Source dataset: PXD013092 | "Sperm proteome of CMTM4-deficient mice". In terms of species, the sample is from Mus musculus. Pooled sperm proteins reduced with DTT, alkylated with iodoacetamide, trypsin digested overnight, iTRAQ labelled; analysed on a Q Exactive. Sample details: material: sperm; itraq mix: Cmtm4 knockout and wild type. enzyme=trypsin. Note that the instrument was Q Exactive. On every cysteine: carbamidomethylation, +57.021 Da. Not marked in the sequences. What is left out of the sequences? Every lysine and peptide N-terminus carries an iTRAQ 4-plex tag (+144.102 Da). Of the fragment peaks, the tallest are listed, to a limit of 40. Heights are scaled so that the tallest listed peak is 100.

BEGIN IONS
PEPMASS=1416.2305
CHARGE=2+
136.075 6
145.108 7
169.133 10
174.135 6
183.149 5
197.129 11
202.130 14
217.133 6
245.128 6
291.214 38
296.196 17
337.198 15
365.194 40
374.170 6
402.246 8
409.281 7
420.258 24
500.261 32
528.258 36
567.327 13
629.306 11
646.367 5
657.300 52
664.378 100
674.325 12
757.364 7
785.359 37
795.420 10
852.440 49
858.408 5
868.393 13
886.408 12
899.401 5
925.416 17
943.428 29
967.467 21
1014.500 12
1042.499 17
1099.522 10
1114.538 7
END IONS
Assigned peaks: 664.378 -> y4 | 657.300 -> b4 | 852.440 -> y6 | 365.194 -> b2 | 291.214 -> y1 | 785.359 -> b5 | 528.258 -> b3 | 500.261 -> a3 | 943.428 -> b7 | 420.258 -> y2 | 967.467 -> y7 | 925.416 -> b7-H2O | 1042.499 -> b8 | 296.196 -> int PVV | 337.198 -> a2 | 202.130 -> b1 | 567.327 -> y3 | 868.393 -> b6-H2O | 1014.500 -> a8 | 886.408 -> b6 | 629.306 -> a4 | 197.129 -> int PV | 795.420 -> y5 | 169.133 -> int PV-CO | 1099.522 -> b9 | 402.246 -> y2-H2O | 757.364 -> a5 | 409.281 -> int LPVV | 145.108 -> tag ion | 1114.538 -> y8 | 374.170 -> int PFE | 174.135 -> a1 | 136.075 -> imm(Y) | 217.133 -> int PF-CO | 245.128 -> int PF | 646.367 -> y4-H2O | 858.408 -> a6
Hits:
1. GYYEQTGVGPLPVVLFN[Deamidated]GMPFEK [99%]
Chemical formula: C128[13C]6H199N27[15N]2O36S
Mass error: -1.1 ppm
Intensity explained: 97%
Cleavages seen: 17 of 22
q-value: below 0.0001